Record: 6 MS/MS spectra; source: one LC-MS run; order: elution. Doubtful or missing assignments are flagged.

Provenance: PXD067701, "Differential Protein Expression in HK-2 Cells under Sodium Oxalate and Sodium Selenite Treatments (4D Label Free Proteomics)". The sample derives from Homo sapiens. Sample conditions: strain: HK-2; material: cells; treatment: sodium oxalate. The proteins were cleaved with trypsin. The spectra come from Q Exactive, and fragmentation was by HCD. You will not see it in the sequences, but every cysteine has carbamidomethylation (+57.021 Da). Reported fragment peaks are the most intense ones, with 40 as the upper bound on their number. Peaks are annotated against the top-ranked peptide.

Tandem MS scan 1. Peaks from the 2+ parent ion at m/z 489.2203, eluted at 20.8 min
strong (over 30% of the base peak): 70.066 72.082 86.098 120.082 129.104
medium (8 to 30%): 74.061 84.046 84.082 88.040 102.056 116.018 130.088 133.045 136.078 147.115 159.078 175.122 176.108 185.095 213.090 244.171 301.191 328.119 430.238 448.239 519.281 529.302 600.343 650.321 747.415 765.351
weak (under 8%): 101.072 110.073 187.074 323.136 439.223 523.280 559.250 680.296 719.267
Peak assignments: y1 +R = 175.122, y3 +LC = 448.239, y4 +A = 519.281, y5 +M = 650.321, y6 +D = 765.351, b2 +DP = 213.090, b3 +D = 328.119, a1 = 88.040, a2 = 185.095, immonium P = 70.066, immonium L/I = 86.098, immonium C(cam) = 133.045
Peptide matches:
- DPDMALCR (0.50)
- other (0.50)

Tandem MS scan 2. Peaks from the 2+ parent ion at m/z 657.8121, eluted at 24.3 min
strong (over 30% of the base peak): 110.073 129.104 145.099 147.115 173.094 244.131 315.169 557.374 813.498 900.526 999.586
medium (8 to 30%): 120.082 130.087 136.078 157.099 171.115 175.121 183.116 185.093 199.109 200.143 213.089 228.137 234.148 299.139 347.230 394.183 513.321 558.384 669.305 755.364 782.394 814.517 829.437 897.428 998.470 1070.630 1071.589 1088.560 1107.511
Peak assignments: y1 +K = 147.115, y2 +S = 234.148, y3 +C = 394.183, y5 +FQ = 669.305, y6 +L = 782.394, y7 +D = 897.428, y8 +T = 998.470, y1-H2O = 129.104, y1-NH3 = 130.087, b4-H2O = 299.139, immonium F = 120.082
Peptide matches:
- GGTTTDLFQCSK (0.99)

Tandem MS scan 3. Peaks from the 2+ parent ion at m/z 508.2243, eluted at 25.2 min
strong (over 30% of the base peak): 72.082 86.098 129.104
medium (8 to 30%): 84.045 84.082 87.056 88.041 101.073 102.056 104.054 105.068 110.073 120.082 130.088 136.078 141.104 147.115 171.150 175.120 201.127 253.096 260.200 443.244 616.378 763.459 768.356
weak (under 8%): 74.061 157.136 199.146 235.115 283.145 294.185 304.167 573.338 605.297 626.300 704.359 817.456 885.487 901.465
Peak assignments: y1 +K = 147.115, y2 +F = 294.185, y6 = 768.356, y1-H2O = 129.104, y1-NH3 = 130.088, immonium V = 72.082, immonium E-H2O = 84.045, immonium K-NH3 = 84.082, immonium D = 88.041, immonium E = 102.056, immonium M = 104.054, immonium F = 120.082
Peptide matches:
- SCEVDMFK (0.50)
- other (0.50)

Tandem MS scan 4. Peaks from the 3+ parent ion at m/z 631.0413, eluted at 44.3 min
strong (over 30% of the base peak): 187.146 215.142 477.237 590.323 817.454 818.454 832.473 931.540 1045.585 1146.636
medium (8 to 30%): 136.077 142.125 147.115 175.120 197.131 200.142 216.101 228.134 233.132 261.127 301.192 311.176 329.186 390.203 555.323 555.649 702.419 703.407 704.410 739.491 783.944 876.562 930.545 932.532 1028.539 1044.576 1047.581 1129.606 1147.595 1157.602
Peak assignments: y1 +R = 175.120, y6 = 739.491, y13^2 = 783.944, y14^2 +P = 832.473, immonium Y = 136.077
Peptide matches:
- VKPYVEEGLHPQIIIR (0.65)
- other (0.35)

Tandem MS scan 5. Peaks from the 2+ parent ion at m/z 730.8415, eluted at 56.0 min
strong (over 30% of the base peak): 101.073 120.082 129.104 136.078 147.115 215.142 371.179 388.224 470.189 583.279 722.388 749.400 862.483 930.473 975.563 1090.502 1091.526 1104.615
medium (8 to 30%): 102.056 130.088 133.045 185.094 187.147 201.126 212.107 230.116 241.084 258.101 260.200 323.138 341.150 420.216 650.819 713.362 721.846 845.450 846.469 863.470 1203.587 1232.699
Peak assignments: y1 +K = 147.115, y4 +SGE = 420.216, y5 +Y = 583.279, y8 +SLF = 930.473, y9 +C = 1090.502, y10 +I = 1203.587, y11^2 +P = 650.819, b3 +CPI = 371.179, y1-H2O = 129.104, y1-NH3 = 130.088, a1 = 133.045, precursor-H2O^2 = 721.846, immonium E = 102.056, immonium F = 120.082, immonium Y = 136.078
Peptide matches:
- CPICSLFYSGEK (0.99)

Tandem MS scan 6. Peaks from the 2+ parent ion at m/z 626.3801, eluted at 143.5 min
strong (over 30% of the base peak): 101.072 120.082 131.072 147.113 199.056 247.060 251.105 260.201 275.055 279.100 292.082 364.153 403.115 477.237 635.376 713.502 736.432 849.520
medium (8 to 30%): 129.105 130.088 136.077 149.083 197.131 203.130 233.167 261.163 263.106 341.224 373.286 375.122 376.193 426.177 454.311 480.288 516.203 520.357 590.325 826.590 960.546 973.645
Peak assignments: y1 +K = 147.113, y2 +L = 260.201, y3 +L = 373.286, y6 +LQV = 713.502, y7 +L = 826.590, y8 +F = 973.645, b2 +DY = 279.100, b3 +F = 426.177, y1-H2O = 129.105, y1-NH3 = 130.088, a2 = 251.105, internal LQV = 341.224, internal LLQV = 454.311, immonium Q = 101.072, immonium F = 120.082, immonium Y = 136.077
Peptide matches:
- DYFLLQVLLK (0.99)